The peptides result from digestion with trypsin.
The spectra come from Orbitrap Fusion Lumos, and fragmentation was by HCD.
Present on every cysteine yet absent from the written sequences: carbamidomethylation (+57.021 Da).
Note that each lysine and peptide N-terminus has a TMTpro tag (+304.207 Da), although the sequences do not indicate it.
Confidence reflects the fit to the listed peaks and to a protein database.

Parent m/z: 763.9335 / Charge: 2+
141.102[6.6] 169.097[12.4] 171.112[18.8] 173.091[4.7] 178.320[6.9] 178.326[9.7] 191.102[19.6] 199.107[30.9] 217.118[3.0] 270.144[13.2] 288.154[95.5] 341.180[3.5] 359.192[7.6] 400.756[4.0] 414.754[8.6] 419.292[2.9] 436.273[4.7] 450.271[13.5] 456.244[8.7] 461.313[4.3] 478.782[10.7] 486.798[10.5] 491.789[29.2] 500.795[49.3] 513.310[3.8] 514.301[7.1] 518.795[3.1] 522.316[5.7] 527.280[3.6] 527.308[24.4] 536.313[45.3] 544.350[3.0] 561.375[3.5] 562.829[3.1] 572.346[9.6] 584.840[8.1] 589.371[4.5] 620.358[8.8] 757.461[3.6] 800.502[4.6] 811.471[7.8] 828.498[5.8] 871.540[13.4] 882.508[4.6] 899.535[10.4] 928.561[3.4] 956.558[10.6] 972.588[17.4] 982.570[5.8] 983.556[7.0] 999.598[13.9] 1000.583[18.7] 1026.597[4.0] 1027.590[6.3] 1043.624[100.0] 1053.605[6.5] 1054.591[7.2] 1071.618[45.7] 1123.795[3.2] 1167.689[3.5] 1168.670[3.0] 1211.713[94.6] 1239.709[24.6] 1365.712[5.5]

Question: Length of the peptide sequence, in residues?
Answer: 14 residues long.

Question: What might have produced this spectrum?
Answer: RGAPAAATAPAPTA 99%

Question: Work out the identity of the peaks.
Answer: a9 1043.624; y3 288.154; a11 1211.713; b8++ 500.795; b9 1071.618; b9++ 536.313; internal PT 199.107; b8-H2O++ 491.789; b11 1239.709; b9-H2O++ 527.308; y2 191.102; internal PT-CO 171.112; b8 1000.583; a8 972.588; b7++ 450.271; a7 871.540; y3-H2O 270.144; internal AP 169.097; b7 899.535; b3-NH3 572.346; b11++ 620.358; y5 456.244; b10++ 584.840; b6-NH3 811.471; y4 359.192; b9-NH3 1054.591; b8-NH3 983.556; internal AP-CO 141.102; b9-H2O 1053.605; b6 828.498; b8-H2O 982.570; y2-H2O 173.091; a6 800.502; b7-NH3 882.508; b3 589.371; b1 461.313; y6 527.280; b5 757.461; a3 561.375; y4-H2O 341.180; b10 1168.670

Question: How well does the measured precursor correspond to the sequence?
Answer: The mass error is -0.8 ppm, as the calculated m/z is 763.9341.